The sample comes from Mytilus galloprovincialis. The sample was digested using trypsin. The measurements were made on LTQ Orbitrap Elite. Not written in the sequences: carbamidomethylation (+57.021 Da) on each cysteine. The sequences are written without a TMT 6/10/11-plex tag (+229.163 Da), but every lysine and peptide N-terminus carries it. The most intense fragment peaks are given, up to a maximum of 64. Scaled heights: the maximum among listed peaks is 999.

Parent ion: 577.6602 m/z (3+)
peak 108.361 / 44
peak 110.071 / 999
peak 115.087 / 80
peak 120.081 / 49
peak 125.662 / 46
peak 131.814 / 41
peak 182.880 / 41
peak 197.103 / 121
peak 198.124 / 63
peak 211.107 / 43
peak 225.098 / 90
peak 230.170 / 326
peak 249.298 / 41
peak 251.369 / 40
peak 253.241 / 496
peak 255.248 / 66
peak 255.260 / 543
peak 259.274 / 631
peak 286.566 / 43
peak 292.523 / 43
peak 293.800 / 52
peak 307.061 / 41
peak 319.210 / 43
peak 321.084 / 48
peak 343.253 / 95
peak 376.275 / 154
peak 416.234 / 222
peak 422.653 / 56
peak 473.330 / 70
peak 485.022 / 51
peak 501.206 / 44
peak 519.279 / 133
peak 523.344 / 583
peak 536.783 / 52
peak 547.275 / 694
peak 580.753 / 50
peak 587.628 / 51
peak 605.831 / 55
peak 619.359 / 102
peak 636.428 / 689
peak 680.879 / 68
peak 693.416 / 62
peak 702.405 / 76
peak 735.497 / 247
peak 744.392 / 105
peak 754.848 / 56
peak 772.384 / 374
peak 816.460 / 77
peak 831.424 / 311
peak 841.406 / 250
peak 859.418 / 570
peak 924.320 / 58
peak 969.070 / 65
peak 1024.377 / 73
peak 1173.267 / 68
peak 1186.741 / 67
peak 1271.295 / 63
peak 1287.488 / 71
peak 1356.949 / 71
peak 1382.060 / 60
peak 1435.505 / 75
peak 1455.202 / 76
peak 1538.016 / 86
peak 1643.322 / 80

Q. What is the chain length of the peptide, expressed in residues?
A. The peptide has 11 residues.

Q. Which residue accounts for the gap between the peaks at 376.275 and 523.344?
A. A difference of 147.069 is observed; it matches phenylalanine (F), residue mass 147.068.

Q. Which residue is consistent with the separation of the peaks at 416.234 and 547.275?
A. Gap 131.041: methionine (M), residue mass 131.040.

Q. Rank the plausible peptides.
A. GEMPQSHVIFK (prob. 99%)

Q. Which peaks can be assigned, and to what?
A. {"imm H": 110.071, "imm F": 120.081, "int. SH-CO": 197.103, "int. SH": 225.098, "whole tag": 230.170, "y1+": 376.275, "b2+": 416.234, "a3+": 519.279, "y2+": 523.344, "b3+": 547.275, "y3+": 636.428, "y4+": 735.497, "a5+": 744.392, "b5+": 772.384, "a6+": 831.424, "b6-H2O+": 841.406, "b6+": 859.418}